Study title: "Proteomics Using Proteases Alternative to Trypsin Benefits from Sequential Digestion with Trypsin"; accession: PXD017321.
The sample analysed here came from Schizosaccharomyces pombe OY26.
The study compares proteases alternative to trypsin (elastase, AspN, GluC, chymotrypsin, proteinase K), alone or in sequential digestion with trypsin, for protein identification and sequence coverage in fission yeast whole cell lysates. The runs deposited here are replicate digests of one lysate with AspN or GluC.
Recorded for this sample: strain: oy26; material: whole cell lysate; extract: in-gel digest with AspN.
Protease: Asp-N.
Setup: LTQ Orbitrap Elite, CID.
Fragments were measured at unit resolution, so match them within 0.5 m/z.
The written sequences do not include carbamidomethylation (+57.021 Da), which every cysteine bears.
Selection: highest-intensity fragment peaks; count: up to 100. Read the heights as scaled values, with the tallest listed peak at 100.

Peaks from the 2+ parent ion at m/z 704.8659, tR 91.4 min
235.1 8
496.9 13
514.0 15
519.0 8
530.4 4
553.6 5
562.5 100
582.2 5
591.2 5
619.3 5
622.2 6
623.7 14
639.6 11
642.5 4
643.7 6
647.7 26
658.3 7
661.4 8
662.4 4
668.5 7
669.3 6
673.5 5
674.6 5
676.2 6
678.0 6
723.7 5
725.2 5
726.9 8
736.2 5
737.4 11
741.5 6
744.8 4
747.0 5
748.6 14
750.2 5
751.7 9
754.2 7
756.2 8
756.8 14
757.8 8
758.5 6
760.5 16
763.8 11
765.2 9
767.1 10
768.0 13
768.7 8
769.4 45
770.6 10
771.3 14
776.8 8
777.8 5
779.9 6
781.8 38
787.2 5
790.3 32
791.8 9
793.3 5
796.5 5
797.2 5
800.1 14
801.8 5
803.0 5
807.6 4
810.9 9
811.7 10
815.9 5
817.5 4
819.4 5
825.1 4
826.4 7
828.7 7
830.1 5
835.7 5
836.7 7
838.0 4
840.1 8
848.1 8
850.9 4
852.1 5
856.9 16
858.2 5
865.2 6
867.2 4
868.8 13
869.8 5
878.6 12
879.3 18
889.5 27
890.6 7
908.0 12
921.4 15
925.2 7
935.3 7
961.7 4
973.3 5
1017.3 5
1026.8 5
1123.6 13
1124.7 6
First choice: DGIPHVEMRLEL
Conf.: 99%
Modifications: none | Chemical formula: C61H101N17O19S | Calculated mass: 1407.7180 Da | Share of listed intensity explained: 29% | Organism: Schizosaccharomyces pombe | Observed mass: 1407.717 Da
Ions assigned:
m/z 514.0: y8(2+)
m/z 530.4: y4
m/z 562.5: y9(2+)
m/z 619.3: b6
m/z 647.7: y11(2+)
m/z 661.4: y5
m/z 662.4: y5 M+1
m/z 748.6: b7
m/z 790.3: y6
m/z 879.3: b8
m/z 889.5: y7
m/z 890.6: y7 M+1
m/z 1123.6: y9
m/z 1124.7: y9 M+1